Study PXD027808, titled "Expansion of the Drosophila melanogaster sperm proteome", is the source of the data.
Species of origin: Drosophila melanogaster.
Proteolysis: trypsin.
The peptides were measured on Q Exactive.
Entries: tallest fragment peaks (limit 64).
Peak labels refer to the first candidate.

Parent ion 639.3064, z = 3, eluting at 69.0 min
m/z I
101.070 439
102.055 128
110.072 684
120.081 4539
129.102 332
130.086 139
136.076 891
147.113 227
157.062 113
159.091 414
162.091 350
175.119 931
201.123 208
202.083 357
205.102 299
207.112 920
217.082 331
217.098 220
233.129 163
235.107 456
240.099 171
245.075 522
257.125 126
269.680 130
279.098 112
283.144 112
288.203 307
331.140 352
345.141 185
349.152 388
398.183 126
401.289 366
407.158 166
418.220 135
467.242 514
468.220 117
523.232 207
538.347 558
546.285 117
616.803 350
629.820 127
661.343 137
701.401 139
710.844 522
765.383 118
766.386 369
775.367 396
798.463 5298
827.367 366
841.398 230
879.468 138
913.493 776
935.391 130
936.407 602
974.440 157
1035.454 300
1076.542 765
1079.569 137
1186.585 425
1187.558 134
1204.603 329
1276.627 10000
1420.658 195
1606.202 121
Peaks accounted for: 798.463 [y6], 120.081 [imm F], 175.119 [y1], 207.112 [a2], 136.076 [imm Y], 913.493 [y7], 1076.542 [y8], 110.072 [imm H], 538.347 [y4], 710.844 [y11++], 235.107 [b2], 101.070 [imm Q], 1186.585 [y9-H2O], 775.367 [y12-H2O++], 349.152 [b3], 401.289 [y3], 202.083 [int. SN], 331.140 [b3-H2O], 217.082 [int. SE], 1204.603 [y9], 288.203 [y2], 841.398 [y13++], 217.098 [b2-H2O], 1420.658 [y11], 345.141 [int. SEQ], 407.158 [int. QYD], 701.401 [y5], 269.680 [y4++], 102.055 [imm E], 398.183 [int. PYH], 279.098 [int. YD]
Top candidate: FSNFSEQYDPYHIIR
Match probability: 99%
Modifications: none | Molecular formula: C89H122N22O26 | Precursor error: +3.8 ppm | Intensity explained: 55% | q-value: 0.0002 | Protein's organism: Drosophila melanogaster | Residues whose order the peaks leave open: F1-S2, S5-E6